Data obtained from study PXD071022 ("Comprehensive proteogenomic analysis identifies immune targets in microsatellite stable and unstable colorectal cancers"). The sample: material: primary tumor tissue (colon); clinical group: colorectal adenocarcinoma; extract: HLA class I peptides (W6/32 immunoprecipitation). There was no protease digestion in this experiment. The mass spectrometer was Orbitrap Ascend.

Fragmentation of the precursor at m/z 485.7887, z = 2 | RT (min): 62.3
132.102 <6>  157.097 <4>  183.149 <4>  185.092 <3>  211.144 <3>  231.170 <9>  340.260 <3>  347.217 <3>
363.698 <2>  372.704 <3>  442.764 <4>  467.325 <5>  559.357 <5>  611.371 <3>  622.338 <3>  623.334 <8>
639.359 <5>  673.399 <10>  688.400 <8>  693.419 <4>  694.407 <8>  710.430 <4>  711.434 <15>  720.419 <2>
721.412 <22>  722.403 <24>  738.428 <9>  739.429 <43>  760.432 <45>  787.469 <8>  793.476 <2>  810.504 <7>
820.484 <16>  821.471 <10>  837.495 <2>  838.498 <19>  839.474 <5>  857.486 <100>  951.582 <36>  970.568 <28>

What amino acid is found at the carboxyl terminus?
Leucine or isoleucine, written L/I.

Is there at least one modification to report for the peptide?
Negative.

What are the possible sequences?
LPSGQRLSL
Reliability: 0.99

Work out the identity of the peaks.
132.10 → y1
183.15 → a2
211.14 → b2
622.34 → b6-NH3
639.36 → b6
673.40 → y6
760.43 → y7
821.47 → b8-H2O
839.47 → b8
857.49 → y8
970.57 → parent

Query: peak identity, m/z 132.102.
m/z 132.102 corresponds to y1, i.e. the last residue (L), charge 1+.

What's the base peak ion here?
m/z 857.486, ion y8, the last 8 residues (PSGQRLSL), charge 1+.

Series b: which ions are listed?
b2, b6 and b8.